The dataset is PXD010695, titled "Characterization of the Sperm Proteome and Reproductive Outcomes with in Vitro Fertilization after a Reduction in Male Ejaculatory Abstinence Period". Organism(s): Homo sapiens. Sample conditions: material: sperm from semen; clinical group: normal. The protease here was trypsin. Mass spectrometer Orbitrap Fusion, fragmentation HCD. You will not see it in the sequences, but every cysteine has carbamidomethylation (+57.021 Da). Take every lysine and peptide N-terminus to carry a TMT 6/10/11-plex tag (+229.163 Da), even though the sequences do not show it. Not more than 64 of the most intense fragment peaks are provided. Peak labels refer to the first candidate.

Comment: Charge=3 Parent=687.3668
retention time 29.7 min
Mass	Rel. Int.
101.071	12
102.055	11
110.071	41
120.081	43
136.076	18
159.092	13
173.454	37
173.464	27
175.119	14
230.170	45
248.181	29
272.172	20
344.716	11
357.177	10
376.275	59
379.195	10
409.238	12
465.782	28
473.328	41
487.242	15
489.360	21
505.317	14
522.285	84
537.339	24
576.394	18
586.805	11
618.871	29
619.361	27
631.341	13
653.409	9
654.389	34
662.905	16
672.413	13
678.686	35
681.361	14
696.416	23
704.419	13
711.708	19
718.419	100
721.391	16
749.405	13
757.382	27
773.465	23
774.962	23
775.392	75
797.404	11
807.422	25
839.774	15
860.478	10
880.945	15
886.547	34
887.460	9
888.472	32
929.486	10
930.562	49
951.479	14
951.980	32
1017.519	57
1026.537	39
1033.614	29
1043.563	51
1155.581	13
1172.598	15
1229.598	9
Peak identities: [(102.055, "E immonium"), (120.081, "F immonium"), (159.092, "W immonium"), (175.119, "y1+"), (230.170, "whole tag"), (272.172, "y2+"), (344.716, "y5++"), (409.238, "y6++"), (522.285, "y8++"), (586.805, "y9++"), (631.341, "b4+"), (681.361, "prec-H2O+++"), (757.382, "b6-H2O+"), (775.392, "b6+"), (860.478, "a7+"), (888.472, "b7+"), (929.486, "y7-NH3+"), (1017.519, "b8+"), (1026.537, "y8-NH3+"), (1043.563, "y8+"), (1155.581, "y9-NH3+"), (1172.598, "y9+")]
Hits:
1. ASGWGSIEPEEFLRPR, 99%
Theoretical neutral mass: 2059.0690 Da; Error: +4.7 ppm; Bond coverage: 8 of 15; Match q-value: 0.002; Source protein: Kallikrein-2 (KLK2, P20151); Peptide ends: one end was not made by the enzyme; Residues the ladder does not order: A1-W4, G5-S6, P9-E10, F12-R14